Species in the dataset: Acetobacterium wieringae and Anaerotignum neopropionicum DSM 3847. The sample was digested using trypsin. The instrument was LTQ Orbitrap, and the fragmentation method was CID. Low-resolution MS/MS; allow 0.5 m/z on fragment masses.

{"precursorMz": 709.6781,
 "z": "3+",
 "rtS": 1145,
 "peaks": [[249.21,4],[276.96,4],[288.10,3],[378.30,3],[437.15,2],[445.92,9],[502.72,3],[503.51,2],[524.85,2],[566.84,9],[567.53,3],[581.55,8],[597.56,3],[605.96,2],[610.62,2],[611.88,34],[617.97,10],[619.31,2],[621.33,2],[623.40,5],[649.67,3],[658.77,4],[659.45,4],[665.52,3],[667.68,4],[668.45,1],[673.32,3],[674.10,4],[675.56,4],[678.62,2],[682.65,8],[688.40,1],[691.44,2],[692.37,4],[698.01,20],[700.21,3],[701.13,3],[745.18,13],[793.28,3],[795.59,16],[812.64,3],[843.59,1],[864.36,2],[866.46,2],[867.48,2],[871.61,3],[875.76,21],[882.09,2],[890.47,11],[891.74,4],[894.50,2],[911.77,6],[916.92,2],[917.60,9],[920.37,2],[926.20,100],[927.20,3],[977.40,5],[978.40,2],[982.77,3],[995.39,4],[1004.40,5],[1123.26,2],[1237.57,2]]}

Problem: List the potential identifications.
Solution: YLTC(cam)TGDAIKNPQTM(ox)EIR [99%]

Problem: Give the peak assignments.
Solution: a2 at 249.21 | b2 at 276.96 | y2 at 288.10 | y7²⁺ at 445.92 | y8²⁺ at 502.72 | y9²⁺ at 566.84 | y16-H2O³⁺ at 611.88 | y16³⁺ at 617.97 | y10²⁺ at 623.40 | b12²⁺ at 667.68 | y13²⁺ at 745.18 | y14²⁺ at 795.59 | b8-H2O at 864.36 | y15²⁺ at 875.76 | y7 at 890.47 | y16²⁺ at 926.20 | y17²⁺ at 982.77 | b9 at 995.39 | y8 at 1004.40 | b11 at 1237.57

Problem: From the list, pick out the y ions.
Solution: y2, y7, y8, y9, y10, y13, y14, y15, y16 and y17.

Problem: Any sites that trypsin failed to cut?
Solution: It contains 1, located after K10.